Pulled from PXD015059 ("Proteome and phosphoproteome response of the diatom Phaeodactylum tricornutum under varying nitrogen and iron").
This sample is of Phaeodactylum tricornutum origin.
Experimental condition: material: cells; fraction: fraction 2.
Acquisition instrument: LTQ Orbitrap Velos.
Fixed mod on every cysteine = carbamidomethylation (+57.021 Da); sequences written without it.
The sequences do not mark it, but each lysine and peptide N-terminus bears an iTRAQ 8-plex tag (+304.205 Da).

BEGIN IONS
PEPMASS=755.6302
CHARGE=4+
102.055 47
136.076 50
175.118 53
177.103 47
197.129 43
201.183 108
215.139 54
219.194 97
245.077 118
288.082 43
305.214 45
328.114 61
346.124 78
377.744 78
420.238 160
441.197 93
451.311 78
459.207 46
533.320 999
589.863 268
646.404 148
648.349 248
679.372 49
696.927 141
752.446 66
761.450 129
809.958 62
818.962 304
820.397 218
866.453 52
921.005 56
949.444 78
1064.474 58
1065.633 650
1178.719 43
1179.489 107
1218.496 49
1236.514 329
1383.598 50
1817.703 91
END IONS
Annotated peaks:
m/z 102.055: imm(E)
m/z 175.118: y1
m/z 197.129: int(PV)
m/z 215.139: int(TL)
m/z 245.077: int(DE)
m/z 288.082: int(DGD)
m/z 305.214: whole tag
m/z 328.114: int(DET-H2O)
m/z 346.124: int(DET)
m/z 377.744: y3++
m/z 420.238: b1
m/z 459.207: int(DETL)
m/z 533.320: b2
m/z 589.863: y7++
m/z 646.404: y8++
m/z 648.349: b3
m/z 696.927: y9++
m/z 752.446: y10-H2O++
m/z 761.450: y10++
m/z 809.958: y11-H2O++
m/z 818.962: y11++
m/z 820.397: b5
m/z 921.005: y13++
m/z 949.444: b6
m/z 1064.474: b7
m/z 1065.633: y6
m/z 1178.719: y7
m/z 1179.489: b8
m/z 1218.496: b9-H2O
m/z 1236.514: b9
ID: DLDGDEDDGFDETLIPVDFKR [0.99]
Elemental formula: C118[13C]14H203N31[15N]2O47
Precursor error: -0.1 ppm
Matched intensity: 87%
Bonds covered: 16 of 20